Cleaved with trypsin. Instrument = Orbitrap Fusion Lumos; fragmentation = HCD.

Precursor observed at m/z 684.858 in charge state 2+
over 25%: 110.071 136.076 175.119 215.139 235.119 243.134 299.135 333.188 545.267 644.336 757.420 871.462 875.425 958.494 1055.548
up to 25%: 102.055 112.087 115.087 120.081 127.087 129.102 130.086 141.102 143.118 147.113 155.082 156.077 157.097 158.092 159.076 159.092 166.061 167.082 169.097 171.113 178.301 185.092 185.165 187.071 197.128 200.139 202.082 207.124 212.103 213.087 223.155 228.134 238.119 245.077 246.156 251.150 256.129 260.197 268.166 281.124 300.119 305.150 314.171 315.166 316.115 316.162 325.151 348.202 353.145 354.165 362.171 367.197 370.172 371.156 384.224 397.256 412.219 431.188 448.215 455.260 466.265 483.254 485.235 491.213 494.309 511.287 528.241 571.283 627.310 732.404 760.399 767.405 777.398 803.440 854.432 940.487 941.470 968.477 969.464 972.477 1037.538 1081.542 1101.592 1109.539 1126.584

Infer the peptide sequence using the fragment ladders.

From precursor m/z 684.858 and charge 2+, the neutral mass comes to 1367.701 Da.

From a start of water plus a proton (19.018), the y ions read from the C-terminal end:
y1 175.119: +156.101 = R
y2 246.156: +71.037 = A
y3 333.188: +87.032 = S
y4 448.215: +115.027 = D
y5 545.267: +97.052 = P
y6 644.336: +99.069 = V
y7 757.420: +113.084 = L/I
y8 871.462: +114.042 = N
y9 958.494: +87.032 = S
y10 1055.548: +97.054 = P
y11 1126.584: +71.036 = A
From the final y ion to the whole peptide (MH+): 242.12 = possibly E + L/I, or K + N (order not shown)

The b series goes from the N-terminus, and its starting value is a proton (1.007):
b2 243.134: +242.127 = possibly E + L/I, or K + N (order not shown)
b3 314.171: +71.037 = A

That gives (242.127 Da)APSNLVPDSAR; these steps do not settle the rest. L is written for L/I.

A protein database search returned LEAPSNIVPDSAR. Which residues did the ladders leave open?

The gap of 242.127 is LE, calculated 242.127.
Peptide mass: 1367.704 Da (calculated).

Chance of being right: 0.99
What each peak is:
- 545.267: y5
- 644.336: y6
- 333.188: y3
- 958.494: y9
- 1055.548: y10
- 243.134: b2
- 215.139: a2
- 175.119: y1
- 299.135: int. PSN
- 871.462: y8
- 757.420: y7
- 412.219: int. PSNI
- 528.241: y5-17
- 1126.584: y11
- 281.124: int. PSN-18
- 169.097: int. AP
- 185.092: int. PS
- 141.102: int. AP-28
- 157.097: int. PS-28
- 300.119: int. PDS
- 315.166: int. SNI
- 202.082: int. SN
- 158.092: y1-17
- 370.172: int. APSN
- 213.087: int. PD
- 431.188: y4-17
- 228.134: int. NI
- 200.139: int. NI-28
- 371.156: int. PDSA
- 102.055: immonium E
- 112.087: immonium R-17
- 316.162: y3-17
- 314.171: b3
- 238.119: int. APS-18
- 511.287: int. PSNIV
- 941.470: y9-17
- 448.215: y4
- 627.310: y6-17
- 159.076: int. SA
- 167.082: int. PS-18
- 854.432: y8-17
- 940.487: y9-18
- 197.128: int. VP
- 246.156: y2
- 256.129: int. APS
- 1037.538: y10-18